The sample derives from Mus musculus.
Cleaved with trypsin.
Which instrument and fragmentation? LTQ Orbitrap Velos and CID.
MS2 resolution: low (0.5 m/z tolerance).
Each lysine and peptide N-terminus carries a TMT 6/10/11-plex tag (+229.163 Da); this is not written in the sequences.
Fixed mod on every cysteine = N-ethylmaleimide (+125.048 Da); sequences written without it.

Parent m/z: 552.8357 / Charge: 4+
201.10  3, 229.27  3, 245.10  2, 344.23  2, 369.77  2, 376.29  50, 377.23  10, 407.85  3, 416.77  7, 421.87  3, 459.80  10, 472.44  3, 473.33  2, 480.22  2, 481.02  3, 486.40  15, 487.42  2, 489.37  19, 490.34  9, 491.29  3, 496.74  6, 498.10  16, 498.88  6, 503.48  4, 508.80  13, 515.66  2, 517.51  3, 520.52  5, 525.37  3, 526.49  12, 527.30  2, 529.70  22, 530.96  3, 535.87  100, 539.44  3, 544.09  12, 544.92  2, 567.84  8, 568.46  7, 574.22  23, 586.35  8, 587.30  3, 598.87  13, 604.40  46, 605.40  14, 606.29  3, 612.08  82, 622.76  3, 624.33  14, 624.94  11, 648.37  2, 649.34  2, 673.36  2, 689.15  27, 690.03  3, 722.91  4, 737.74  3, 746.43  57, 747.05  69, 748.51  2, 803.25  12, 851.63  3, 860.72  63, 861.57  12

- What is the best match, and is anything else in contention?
  KAALEYLEDIDLK
Conf.: high, 99%

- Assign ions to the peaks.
  376.29 y(1), 489.37 y(2), 604.40 y(3), 486.40 b(5) 2+, 567.84 b(6) 2+, 624.33 b(7) 2+, 689.15 b(8) 2+, 746.43 b(9) 2+, 803.25 b(10) 2+, 860.72 b(11) 2+, 586.35 y(3)-H2O, 377.23 y(1) isotope, 605.40 y(3) isotope

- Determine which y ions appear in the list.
  y1, y2 and y3.

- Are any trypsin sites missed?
  Number missed: 1, directly after K1.

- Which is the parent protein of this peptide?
  Peroxiredoxin-like 2A (Prxl2a, Q9CYH2), residues 32 to 44.